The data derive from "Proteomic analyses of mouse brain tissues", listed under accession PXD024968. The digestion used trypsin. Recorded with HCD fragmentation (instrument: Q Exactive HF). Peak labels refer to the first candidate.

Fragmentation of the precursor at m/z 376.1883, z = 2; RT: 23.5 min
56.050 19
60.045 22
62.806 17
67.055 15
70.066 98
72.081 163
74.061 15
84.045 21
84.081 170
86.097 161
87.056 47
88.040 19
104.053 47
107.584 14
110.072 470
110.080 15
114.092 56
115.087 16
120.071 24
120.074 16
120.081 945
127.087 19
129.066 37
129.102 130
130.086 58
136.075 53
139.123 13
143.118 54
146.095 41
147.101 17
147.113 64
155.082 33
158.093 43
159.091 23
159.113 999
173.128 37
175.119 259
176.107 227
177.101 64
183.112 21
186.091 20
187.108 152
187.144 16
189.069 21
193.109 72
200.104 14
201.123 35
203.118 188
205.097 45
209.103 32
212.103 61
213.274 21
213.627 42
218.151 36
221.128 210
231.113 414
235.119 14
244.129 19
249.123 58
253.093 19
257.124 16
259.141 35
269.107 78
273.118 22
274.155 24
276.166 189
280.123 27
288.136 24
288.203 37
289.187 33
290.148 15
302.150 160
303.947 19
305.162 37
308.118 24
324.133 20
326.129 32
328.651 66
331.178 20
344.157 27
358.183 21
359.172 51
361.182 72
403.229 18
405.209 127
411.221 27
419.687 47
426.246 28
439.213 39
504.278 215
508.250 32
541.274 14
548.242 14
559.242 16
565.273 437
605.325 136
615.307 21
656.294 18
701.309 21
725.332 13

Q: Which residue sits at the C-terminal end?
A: The residue is arginine (R).

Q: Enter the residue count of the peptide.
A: The peptide has 7 residues.

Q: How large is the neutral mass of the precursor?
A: The m/z less the proton mass (1.00728), all multiplied by 2, is 750.362 Da.

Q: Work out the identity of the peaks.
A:
60.045  a1
72.081  immonium V
88.040  immonium D
120.081  immonium F
158.093  y1-NH3
159.113  a2
175.119  y1
187.108  b2
244.129  b3
273.118  y2-NH3
290.148  y2
344.157  y3-NH3
361.182  y3
508.250  y4
548.242  y5-NH3
565.273  y5

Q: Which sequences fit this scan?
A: SVGFADR
Match confidence: strong
Close rivals: nothing close
Likely interfering peptide: HMGLFDHAAK (3+), giving y1 147.113, y2 218.151, b2 269.107, y3 289.187, b3 326.129, y4 426.246, b4 439.213, y5 541.274, b6 701.309